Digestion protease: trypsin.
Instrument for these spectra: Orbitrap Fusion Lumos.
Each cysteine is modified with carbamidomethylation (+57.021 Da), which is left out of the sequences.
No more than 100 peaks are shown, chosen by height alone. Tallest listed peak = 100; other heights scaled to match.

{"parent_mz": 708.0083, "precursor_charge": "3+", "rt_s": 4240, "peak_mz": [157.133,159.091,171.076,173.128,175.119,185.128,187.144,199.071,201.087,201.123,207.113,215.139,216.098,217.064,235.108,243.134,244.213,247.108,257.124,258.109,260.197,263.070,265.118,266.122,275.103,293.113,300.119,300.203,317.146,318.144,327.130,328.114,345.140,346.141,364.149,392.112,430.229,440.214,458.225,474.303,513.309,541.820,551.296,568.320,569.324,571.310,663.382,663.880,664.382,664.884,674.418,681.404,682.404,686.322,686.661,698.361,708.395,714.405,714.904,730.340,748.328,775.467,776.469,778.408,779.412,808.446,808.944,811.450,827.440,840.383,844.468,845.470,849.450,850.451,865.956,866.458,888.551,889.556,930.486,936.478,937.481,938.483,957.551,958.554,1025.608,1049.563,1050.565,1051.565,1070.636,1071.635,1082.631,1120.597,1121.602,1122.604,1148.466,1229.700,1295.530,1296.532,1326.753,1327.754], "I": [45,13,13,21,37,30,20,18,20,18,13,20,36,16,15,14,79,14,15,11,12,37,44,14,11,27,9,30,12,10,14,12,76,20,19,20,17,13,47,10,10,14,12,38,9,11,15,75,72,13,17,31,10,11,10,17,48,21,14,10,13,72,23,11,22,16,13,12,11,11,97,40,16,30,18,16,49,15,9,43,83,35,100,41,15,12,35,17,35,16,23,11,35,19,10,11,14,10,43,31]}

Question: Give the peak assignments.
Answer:
175.119,y1
474.303,y4
674.418,y6
775.467,y7
888.551,y8
1025.608,y9
513.309,y9 2+
1082.631,y10
541.820,y10 2+
1229.700,y11
1326.753,y12
663.880,y12 2+
714.405,y13 2+
808.446,y15 2+
865.956,y16 2+
930.486,y17 2+
263.070,b2
392.112,b3
199.071,b2-CH4SO
328.114,b3-CH4SO
664.382,y12 2+ isotope
664.884,y12 2+ 2nd isotope
714.904,y13 2+ isotope
776.469,y7 isotope
808.944,y15 2+ isotope
866.458,y16 2+ isotope
889.556,y8 isotope
1327.754,y12 isotope

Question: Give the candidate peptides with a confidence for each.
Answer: M[+15.9949]DEDSTTPFGHITSISVLR [very strong, 99%]

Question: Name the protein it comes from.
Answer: Acetyltransferase, GNAT family (EHI_005070, C4M0A1), residues 61 to 79.

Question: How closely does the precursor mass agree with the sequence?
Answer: Against the calculated m/z of 708.0089, the error is -0.8 ppm.